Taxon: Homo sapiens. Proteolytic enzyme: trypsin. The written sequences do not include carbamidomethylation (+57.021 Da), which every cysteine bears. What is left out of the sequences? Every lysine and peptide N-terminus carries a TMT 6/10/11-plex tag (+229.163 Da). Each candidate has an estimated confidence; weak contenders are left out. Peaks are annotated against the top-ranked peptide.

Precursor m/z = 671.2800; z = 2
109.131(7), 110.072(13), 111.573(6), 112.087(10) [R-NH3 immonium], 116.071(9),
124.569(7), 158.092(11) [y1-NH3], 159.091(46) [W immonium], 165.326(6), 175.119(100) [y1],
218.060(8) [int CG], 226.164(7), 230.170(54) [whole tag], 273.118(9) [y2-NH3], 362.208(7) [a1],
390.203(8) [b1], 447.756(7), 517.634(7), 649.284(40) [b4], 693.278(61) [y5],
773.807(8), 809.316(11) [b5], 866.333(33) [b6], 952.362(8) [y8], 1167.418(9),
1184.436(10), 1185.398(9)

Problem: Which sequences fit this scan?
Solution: CGSDCGWDR
How sure: high
Could also be: none in contention